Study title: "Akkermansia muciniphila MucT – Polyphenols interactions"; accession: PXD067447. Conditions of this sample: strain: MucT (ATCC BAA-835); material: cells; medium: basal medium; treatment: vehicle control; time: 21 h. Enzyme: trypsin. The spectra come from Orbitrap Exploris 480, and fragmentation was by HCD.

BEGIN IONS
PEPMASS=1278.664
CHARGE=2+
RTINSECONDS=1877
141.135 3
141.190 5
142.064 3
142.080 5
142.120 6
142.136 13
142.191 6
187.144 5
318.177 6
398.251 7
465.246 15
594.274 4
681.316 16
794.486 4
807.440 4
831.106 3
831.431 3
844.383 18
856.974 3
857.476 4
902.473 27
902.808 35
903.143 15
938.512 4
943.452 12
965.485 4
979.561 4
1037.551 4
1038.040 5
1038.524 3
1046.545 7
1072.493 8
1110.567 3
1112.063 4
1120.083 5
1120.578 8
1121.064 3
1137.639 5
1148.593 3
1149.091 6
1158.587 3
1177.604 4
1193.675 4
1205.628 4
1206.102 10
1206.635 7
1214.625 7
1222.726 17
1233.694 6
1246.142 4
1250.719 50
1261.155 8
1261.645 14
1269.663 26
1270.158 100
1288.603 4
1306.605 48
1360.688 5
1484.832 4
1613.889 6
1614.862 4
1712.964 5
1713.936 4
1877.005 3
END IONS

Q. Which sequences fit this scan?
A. QLRPVSIANGTIPHEVYSEFGGGK
Chance of being right: 0.99

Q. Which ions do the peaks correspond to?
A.
- y(4)+, 318.18
- b(3)+, 398.25
- y(5)+, 465.25
- y(7)+, 681.32
- b(7)+, 794.49
- b(15)++, 807.44
- y(8)+, 844.38
- b(16)++, 856.97
- b(16)++ isotope, 857.48
- b(17)++, 938.51
- y(9)+, 943.45
- b(9)+, 979.56
- b(19)-H2O++, 1037.55
- b(19)-NH3++, 1038.04
- b(19)++, 1046.55
- y(10)+, 1072.49
- b(20)++, 1120.08
- b(20)++ isotope, 1120.58
- b(11)+, 1137.64
- b(21)++, 1148.59
- y(22)-H2O++, 1149.09
- y(23)++, 1214.63
- a(12)+, 1222.73
- b(12)-NH3+, 1233.69
- b(12)+, 1250.72
- prec-H2O++, 1269.66
- prec-NH3++, 1270.16
- y(12)-H2O+, 1288.60
- y(12)+, 1306.61
- b(14)+, 1484.83
- b(15)+, 1613.89

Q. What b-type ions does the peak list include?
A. b3, b7, b9, b11, b12, b14, b15, b16, b17, b19, b20 and b21.

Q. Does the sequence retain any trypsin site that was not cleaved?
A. The peptide contains none.

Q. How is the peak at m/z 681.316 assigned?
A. That's y(7)+ at m/z 681.316, in other words the last 7 residues (SEFGGGK), charge 1+.